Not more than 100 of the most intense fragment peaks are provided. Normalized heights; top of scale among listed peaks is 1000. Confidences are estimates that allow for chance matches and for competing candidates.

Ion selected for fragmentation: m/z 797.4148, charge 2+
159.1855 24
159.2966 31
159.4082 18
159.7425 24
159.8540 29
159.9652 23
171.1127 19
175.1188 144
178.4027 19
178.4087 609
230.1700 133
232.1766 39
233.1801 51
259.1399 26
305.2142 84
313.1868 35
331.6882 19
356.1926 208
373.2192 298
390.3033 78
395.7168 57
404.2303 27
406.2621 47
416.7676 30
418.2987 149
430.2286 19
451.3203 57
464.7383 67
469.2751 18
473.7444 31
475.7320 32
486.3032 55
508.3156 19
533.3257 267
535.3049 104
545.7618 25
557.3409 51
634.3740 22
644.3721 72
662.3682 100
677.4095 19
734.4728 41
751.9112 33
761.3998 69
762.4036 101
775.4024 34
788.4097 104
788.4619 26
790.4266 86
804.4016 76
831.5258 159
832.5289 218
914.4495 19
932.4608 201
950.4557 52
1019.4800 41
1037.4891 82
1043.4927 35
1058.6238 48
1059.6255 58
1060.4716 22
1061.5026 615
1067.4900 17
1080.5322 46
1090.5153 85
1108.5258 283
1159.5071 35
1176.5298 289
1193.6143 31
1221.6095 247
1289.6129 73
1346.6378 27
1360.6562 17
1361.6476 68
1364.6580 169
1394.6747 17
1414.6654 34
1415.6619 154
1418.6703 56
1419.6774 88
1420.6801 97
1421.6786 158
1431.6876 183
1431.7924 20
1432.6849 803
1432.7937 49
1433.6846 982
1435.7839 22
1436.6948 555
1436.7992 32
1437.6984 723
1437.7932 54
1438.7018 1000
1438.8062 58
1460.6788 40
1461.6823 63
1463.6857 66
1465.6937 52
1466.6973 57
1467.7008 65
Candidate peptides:
#1 [TMTpro]-LDEQC[Carbamidomethyl]SAIPTR	0.99
PTMs: a TMTpro tag on the N-terminus and carbamidomethylation on C5; Explained intensity: 32%; Species: Homo sapiens; Order not fixed by the main ion series: P9-T10
Fragment matches:
m/z 175.1188: y1
m/z 259.1399: y2-17
m/z 305.2142: intact tag
m/z 356.1926: y3-17
m/z 373.2192: y3
m/z 390.3033: a1
m/z 418.2987: b1
m/z 469.2751: y4-17
m/z 486.3032: y4
m/z 533.3257: b2
m/z 557.3409: y5
m/z 634.3740: a3
m/z 644.3721: y6
m/z 662.3682: b3
m/z 788.4097: prec-18(2+)
m/z 790.4266: b4
m/z 804.4016: y7
m/z 914.4495: y8-18
m/z 932.4608: y8
m/z 950.4557: b5
m/z 1019.4800: b6-18
m/z 1037.4891: b6
m/z 1043.4927: y9-18
m/z 1061.5026: y9
m/z 1080.5322: a7
m/z 1090.5153: b7-18
m/z 1108.5258: b7
m/z 1159.5071: y10-17
m/z 1176.5298: y10
m/z 1193.6143: a8
m/z 1221.6095: b8

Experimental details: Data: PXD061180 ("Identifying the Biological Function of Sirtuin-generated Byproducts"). Source species: Homo sapiens. The sample: strain: HCT116; material: cell lysate; extract: soluble fraction after 48-58 °C heat gradient; multiplexed treatments: water control, O-acetyl-ADP-ribose, ADP-ribose, nicotinamide, NAD, AMP (1 mM each). enzyme=trypsin. MS instrument: Orbitrap Fusion Lumos | fragmentation: HCD.